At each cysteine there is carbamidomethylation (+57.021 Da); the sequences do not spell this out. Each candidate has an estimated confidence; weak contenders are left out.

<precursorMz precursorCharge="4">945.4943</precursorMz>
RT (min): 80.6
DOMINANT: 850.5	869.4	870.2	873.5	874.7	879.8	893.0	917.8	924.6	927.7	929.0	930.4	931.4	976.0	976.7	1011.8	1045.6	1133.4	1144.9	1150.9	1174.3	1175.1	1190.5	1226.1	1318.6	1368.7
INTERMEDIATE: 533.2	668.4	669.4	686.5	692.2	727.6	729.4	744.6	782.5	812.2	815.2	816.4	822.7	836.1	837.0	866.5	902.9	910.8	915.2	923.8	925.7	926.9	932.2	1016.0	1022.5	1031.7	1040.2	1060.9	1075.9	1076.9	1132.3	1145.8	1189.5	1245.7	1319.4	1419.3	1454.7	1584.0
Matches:
  LN(+0.98)GGAM(+15.99)RVPTPNVSLVDLVAELNQEVTAEEVNAALK | 65%
  LNGGAM(+15.99)R(+0.98)VPTPNVSLVDLVAELNQEVTAEEVNAALK | 5%
  LNGGAM(+15.99)RVPTPN(+0.98)VSLVDLVAELNQEVTAEEVNAALK | 5%
Localization is not certain.
Matched peaks for the leading candidate:
744.6,y7
873.5,y8
1045.6,y10
1144.9,y11
870.2,b17++
926.9,b18++
976.0,b19++
1011.8,b20++
1075.9,b21++
1318.6,b25++
727.6,y7-NH3
874.7,y8 13C
1145.8,y11 13C

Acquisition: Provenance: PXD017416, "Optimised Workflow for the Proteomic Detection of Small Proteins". The biological material was derived from Bacillus subtilis subsp. subtilis str. 168. Conditions of this sample: strain: 168 trp+; material: cells (intracellular proteins); extract: Lys-C digest; method: LTQ Orbitrap Elite, CID. Fragmentation by CID. Fragment tolerance: 0.5 m/z.